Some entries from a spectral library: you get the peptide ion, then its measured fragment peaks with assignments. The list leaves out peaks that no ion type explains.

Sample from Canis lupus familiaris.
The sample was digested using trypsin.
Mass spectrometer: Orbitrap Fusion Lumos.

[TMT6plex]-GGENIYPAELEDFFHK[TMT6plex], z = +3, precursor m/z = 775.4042
[110.07, 9] <imm. H>
[120.08, 12] <imm. F>
[136.08, 45] <imm. Y>
[141.10, 6] <internal-PA-CO>
[169.10, 21] <internal-PA>
[230.17, 19] <tag ion>
[298.14, 33] <internal-PAE>
[376.28, 62] <y1+>
[411.22, 5] <internal-PAEL>
[473.26, 18] <b3+>
[513.33, 83] <y2+>
[559.30, 6] <a4+>
[582.82, 7] <y7++>
[587.30, 100] <b4+>
[655.29, 12] <internal-PAELED>
[660.40, 28] <y3+>
[672.39, 40] <a5+>
[700.38, 97] <b5+>
[807.47, 19] <y4+>
[835.45, 11] <a6+>
[863.45, 78] <b6+>
[922.50, 18] <y5+>
[1031.53, 6] <b8+>
[1051.54, 12] <y6+>
[1160.58, 12] <b9+>
[1164.63, 11] <y7+>
[1461.76, 10] <y10+>
Estimated confidence: almost certain, 99%

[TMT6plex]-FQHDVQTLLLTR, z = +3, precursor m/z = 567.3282
[110.07, 21] <imm. H>
[175.12, 7] <y1+>
[212.10, 3] <internal-QT-H2O>
[215.14, 5] <internal-TL>
[230.11, 3] <internal-QT>
[230.17, 10] <tag ion>
[253.09, 6] <internal-HD>
[259.14, 5] <y2-NH3+>
[276.17, 3] <y2+>
[321.68, 14] <b3++>
[328.22, 3] <internal-TLL>
[349.24, 3] <a1+>
[370.68, 5] <b4-NH3++>
[372.22, 5] <y3-NH3+>
[377.24, 12] <b1+>
[389.25, 7] <y3+>
[428.73, 8] <b5++>
[477.30, 5] <a2+>
[483.75, 3] <b6-H2O++>
[492.76, 6] <b6++>
[502.33, 9] <y4+>
[505.30, 42] <b2+>
[543.28, 4] <b7++>
[614.36, 22] <a3+>
[615.42, 13] <y5+>
[642.36, 5] <b3+>
[716.47, 24] <y6+>
[757.38, 100] <b4+>
[826.52, 3] <y7-H2O+>
[827.50, 9] <y7-NH3+>
[844.53, 20] <y7+>
[943.60, 10] <y8+>
[1058.63, 7] <y9+>
[1067.55, 5] <b7-H2O+>
Estimated confidence: almost certain, 99%

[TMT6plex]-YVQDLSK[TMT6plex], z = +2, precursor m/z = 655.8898
[136.08, 5] <imm. Y>
[230.17, 100] <tag ion>
[343.16, 4] <internal-VQD>
[365.24, 22] <a1+>
[376.28, 29] <y1+>
[393.23, 54] <b1+>
[463.31, 26] <y2+>
[492.30, 27] <b2+>
[576.39, 42] <y3+>
[620.36, 13] <b3+>
[691.42, 22] <y4+>
[735.39, 63] <b4+>
[801.47, 5] <y5-H2O+>
[802.45, 3] <y5-NH3+>
[819.48, 22] <y5+>
[848.47, 16] <b5+>
[918.55, 29] <y6+>
[935.50, 10] <b6+>
Estimated confidence: almost certain, 99%

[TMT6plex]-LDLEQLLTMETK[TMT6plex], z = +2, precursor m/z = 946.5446
[230.17, 100] <tag ion>
[343.25, 25] <b1+>
[376.28, 31] <y1+>
[458.28, 83] <b2+>
[477.32, 44] <y2+>
[700.41, 32] <b4+>
[828.47, 40] <b5+>
[838.46, 50] <y5+>
[941.55, 42] <b6+>
[951.54, 21] <y6+>
[1054.64, 27] <b7+>
Estimated confidence: almost certain, 99%